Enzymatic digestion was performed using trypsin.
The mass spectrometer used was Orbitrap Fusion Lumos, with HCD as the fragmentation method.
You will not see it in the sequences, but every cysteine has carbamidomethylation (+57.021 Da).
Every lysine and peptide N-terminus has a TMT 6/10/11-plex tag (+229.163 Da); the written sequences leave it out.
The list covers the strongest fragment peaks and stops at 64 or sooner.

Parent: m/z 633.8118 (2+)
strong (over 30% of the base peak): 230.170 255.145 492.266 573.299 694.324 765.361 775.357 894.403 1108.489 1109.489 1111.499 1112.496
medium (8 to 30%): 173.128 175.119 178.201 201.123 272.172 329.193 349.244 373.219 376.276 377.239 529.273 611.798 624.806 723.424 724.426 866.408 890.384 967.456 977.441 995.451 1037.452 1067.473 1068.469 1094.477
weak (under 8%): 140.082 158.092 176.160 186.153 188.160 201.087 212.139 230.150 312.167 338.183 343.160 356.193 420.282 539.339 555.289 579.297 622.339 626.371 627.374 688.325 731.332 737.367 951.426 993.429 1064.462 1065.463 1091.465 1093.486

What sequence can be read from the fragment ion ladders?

Converting the precursor at m/z 633.8118 (2+) to neutral mass gives 1265.609 Da.

Starting from water plus a proton (19.018), the y series reads from the C-terminus:
y1 175.119: +156.101 = R
y2 272.172: +97.053 = P
y3 373.219: +101.047 = T
y5 573.299: +200.080 = possibly A + E
y6 688.325: +115.026 = D
y7 775.357: +87.032 = S
y8 890.384: +115.027 = D
From the last y ion up to MH+: 376.23 = F with the terminal +229.16

b ladder, starting at 1.007 for a proton, read from the N-terminus:
b1 377.239: +376.232 = F with the terminal +229.16
b2 492.266: +115.027 = D
b3 579.297: +87.031 = S
b4 694.324: +115.027 = D
b5 765.361: +71.037 = A
b6 894.403: +129.042 = E
b7 995.451: +101.048 = T
Gap from the last b ion to MH+ - H2O: 253.15 = possibly P + R

Record: peptide FDSDAETPR, matched; mass 1265.609 Da, calculated.

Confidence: 0.99
Peak identities: b4 at 694.324, y5 at 573.299, b6 at 894.403, intact tag at 230.170, y2-NH3 at 255.145, b5 at 765.361, y7 at 775.357, b2 at 492.266, y3 at 373.219, a6 at 866.408, y2 at 272.172, y1 at 175.119, b7 at 995.451, y8 at 890.384, precursor-H2O 2+ at 624.806, b7-H2O at 977.441, a7 at 967.456, b1 at 377.239, a1 at 349.244, y1-NH3 at 158.092, y3-NH3 at 356.193, b3 at 579.297, a5 at 737.367, y5-H2O at 555.289, internal AE at 201.087, y6 at 688.325